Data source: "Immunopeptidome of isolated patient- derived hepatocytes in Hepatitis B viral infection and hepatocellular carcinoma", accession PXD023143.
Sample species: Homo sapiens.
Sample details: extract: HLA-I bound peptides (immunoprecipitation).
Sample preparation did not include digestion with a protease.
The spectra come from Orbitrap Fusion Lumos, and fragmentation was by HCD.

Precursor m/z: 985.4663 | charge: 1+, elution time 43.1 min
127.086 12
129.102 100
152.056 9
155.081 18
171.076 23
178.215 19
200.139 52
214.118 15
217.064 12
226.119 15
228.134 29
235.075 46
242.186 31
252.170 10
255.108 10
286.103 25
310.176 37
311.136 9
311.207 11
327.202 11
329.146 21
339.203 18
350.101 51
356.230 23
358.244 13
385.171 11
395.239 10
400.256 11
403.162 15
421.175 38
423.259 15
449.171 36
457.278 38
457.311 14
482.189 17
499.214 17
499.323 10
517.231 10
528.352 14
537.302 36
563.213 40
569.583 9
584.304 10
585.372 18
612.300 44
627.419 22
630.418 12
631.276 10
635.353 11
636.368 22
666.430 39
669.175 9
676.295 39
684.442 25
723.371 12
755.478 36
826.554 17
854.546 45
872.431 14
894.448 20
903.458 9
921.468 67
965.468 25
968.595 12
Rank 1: M[+15.9949]SDVNLKY, 99%
Chemical formula: C42H68N10O15S
Monoisotopic mass: 984.4586 Da
Mass error: +0.4 ppm
Intensity explained: 41%
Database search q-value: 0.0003
Protein: Microtubule-actin cross-linking factor 1, isoforms 1/2/3/4/5 (MACF1, Q9UPN3)
Species: Homo sapiens
Stretches of unproven order: M1-S2, K7-Y8
Peaks accounted for: 921.468 is parent-64 | 350.101 is b3 | 235.075 is b2 | 612.300 is b6-64 | 563.213 is b5 | 676.295 is b6 | 421.175 is a4 | 310.176 is y2 | 449.171 is b4 | 537.302 is y4 | 286.103 is b3-64 | 171.076 is b2-64 | 356.230 is int NLK | 636.368 is y5 | 329.146 is int DVN | 499.214 is b5-64 | 423.259 is y3 | 327.202 is int VNL | 385.171 is b4-64